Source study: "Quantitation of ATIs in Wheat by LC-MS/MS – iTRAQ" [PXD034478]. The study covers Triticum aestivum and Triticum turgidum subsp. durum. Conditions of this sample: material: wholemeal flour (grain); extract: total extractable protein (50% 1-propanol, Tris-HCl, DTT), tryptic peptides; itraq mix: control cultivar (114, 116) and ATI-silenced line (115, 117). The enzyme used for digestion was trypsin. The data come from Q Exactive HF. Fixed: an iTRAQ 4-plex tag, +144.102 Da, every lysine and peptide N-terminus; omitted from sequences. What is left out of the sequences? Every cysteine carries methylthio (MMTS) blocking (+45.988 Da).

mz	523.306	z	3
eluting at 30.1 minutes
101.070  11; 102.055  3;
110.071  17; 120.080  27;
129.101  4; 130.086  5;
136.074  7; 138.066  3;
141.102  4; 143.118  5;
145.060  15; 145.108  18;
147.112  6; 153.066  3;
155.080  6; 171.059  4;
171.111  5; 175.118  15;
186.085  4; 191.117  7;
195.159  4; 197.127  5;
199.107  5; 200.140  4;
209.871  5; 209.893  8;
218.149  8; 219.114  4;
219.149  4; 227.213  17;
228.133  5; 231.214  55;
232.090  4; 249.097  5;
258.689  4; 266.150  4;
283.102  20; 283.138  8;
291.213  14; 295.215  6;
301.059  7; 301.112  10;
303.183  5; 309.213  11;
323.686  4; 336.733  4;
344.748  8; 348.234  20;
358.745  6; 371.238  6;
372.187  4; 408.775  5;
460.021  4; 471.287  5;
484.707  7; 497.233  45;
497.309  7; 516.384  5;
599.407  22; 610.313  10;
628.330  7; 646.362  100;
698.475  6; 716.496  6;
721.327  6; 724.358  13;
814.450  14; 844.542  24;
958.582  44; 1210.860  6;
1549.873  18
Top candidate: KVTVQNLCGK (confidence 0.99)
Modified residues: only the fixed ones
Elemental formula: C59[13C]9H122N17[15N]3O17S2
Calculated mass: 1566.8951 Da
Backbone bonds with an ion: 8 of 9
Neutral mass: 1566.896 Da
Order not shown by the fragments: K1-V2
What each peak is: [(101.070, "imm(Q)"), (145.108, "intact tag"), (258.689, "b2(2+)"), (291.213, "y1"), (309.213, "b3(2+)"), (348.234, "y2"), (358.745, "b4(2+)"), (471.287, "b6-NH3(2+)"), (497.233, "y3"), (599.407, "b3-H2O"), (610.313, "y4"), (698.475, "b4-H2O"), (716.496, "b4"), (724.358, "y5"), (844.542, "b5"), (958.582, "b6")]